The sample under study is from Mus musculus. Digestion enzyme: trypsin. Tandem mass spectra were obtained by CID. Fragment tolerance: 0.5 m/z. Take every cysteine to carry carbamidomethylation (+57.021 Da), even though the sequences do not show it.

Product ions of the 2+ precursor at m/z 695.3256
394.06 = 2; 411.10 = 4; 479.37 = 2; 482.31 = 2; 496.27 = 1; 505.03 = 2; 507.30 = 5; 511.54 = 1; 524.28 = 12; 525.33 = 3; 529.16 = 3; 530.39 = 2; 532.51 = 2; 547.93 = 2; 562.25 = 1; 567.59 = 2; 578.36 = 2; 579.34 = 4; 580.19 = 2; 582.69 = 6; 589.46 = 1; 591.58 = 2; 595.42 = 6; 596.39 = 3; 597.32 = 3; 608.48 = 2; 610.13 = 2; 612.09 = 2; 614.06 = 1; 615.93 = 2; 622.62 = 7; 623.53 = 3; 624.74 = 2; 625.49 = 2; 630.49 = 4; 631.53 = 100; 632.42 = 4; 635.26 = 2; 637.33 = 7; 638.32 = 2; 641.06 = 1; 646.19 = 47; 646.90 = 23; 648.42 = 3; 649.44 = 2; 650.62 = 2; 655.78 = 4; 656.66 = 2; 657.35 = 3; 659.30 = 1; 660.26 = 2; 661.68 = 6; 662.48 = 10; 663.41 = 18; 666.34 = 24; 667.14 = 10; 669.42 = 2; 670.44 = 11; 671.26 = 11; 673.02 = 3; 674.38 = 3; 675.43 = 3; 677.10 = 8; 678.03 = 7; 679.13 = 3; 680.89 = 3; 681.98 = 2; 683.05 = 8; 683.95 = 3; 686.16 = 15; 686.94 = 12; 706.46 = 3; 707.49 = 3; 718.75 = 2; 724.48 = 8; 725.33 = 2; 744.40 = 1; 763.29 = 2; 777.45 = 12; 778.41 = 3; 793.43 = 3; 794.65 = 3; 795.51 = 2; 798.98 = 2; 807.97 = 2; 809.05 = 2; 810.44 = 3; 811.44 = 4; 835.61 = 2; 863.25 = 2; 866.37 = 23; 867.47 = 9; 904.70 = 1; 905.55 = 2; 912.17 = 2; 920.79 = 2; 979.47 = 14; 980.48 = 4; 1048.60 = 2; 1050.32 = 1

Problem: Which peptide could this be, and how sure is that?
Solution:
1. GAPNALAESPAS[Phospho]PK (confidence 0.95)

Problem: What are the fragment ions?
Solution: 507.30: b6-NH3, 524.28: b6, 525.33: b6 isotope, 578.36: b7-NH3, 579.34: y5, 580.19: y5 isotope, 595.42: b7, 596.39: b7 isotope, 631.53: y12++, 646.19: p-H3PO4++, 666.34: y6, 667.14: y6 isotope, 686.16: p-H2O++, 706.46: b8-H2O, 724.48: b8, 725.33: b8 isotope, 793.43: b9-H2O, 811.44: b9, 866.37: y8, 867.47: y8 isotope, 979.47: y9 or b11

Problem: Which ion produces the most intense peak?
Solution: m/z 631.53 is assigned as y12++, that is, the last 12 residues (PNALAESPASPK), charge 2+.

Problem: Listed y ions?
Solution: y5, y6, y8 and y12.